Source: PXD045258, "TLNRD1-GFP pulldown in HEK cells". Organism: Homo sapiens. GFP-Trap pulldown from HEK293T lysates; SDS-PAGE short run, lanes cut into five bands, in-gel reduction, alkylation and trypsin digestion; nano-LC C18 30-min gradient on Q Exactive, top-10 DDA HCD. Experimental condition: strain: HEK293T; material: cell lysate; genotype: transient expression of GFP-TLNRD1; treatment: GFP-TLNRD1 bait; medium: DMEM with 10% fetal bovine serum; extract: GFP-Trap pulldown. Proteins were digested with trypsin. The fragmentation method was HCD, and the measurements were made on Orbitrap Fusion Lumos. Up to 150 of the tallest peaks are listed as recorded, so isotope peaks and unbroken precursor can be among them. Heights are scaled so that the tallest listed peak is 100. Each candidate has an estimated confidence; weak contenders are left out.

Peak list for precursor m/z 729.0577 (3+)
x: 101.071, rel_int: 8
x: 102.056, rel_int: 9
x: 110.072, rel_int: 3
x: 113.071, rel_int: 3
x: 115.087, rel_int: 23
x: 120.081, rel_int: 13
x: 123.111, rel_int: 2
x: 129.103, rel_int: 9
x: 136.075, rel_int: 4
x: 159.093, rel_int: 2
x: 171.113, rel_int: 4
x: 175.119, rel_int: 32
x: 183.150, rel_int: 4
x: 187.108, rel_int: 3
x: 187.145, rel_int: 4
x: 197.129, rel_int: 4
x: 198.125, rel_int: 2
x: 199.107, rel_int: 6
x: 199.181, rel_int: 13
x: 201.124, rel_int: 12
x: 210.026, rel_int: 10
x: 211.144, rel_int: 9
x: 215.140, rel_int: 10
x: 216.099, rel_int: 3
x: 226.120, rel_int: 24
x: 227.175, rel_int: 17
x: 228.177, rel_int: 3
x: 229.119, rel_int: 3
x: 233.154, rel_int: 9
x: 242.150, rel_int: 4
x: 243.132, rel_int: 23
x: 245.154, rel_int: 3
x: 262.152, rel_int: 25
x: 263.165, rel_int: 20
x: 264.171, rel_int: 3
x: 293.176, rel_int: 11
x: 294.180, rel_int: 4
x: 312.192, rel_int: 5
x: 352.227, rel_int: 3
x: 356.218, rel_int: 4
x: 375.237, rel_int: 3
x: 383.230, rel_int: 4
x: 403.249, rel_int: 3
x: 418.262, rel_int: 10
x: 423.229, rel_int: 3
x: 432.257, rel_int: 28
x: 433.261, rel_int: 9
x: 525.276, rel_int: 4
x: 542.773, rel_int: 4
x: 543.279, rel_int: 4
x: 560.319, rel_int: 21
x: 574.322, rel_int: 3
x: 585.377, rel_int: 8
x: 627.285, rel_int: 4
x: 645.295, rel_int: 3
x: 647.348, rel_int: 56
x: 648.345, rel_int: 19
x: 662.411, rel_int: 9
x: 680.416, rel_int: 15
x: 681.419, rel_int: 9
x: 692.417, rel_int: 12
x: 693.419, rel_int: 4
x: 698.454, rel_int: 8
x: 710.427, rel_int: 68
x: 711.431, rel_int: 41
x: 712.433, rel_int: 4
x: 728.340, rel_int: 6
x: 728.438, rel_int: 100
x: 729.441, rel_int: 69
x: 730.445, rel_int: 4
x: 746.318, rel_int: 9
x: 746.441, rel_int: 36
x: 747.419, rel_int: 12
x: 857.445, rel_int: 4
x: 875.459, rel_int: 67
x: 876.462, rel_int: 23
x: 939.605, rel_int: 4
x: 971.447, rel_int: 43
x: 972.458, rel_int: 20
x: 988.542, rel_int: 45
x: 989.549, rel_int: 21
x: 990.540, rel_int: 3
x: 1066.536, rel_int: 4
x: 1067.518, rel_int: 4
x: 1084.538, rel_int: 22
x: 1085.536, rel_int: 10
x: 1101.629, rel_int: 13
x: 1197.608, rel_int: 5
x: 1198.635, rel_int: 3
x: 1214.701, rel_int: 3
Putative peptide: TPLADM(+15.99)TPQLLLEVSQGLSR 0.99
Mods: oxidation on M6
Calculated monoisotopic mass: 2184.1460 Da
Backbone bonds with an ion: 14 of 19
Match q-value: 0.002
From protein: Talin rod domain-containing protein 1 (TLNRD1, Q9H1K6)
Residues: 170-189
Precursor neutral mass: 2184.151 Da
Stretches of unproven order: T1-P2, D5-M6, T7-Q9, E13-V14
Ion assignments: 101.071 -> immonium Q, 102.056 -> immonium E, 171.113 -> a2, 175.119 -> y1, 183.150 -> internal PL-CO, 187.108 -> internal VS, 198.125 -> internal PQ-CO, 199.107 -> b2, 199.181 -> internal LL-CO, 201.124 -> internal LS, 211.144 -> internal PL, 216.099 -> internal SQ, 226.120 -> internal PQ, 227.175 -> internal LL, 228.177 -> internal LL M+1, 229.119 -> internal EV, 242.150 -> internal QL, 262.152 -> y2, 312.192 -> b3, 356.218 -> internal LLE, 375.237 -> y3, 383.230 -> b4, 432.257 -> y4, 433.261 -> y4 M+1, 560.319 -> y5, 627.285 -> b6-H2O, 645.295 -> b6, 647.348 -> y6, 648.345 -> y6 M+1, 857.445 -> y8-H2O, 875.459 -> y8, 876.462 -> y8 M+1, 971.447 -> b9, 972.458 -> b9 M+1, 988.542 -> y9, 989.549 -> y9 M+1, 1066.536 -> b10-H2O, 1067.518 -> b10-NH3, 1084.538 -> b10, 1085.536 -> b10 M+1, 1101.629 -> y10, 1197.608 -> b11, 1214.701 -> y11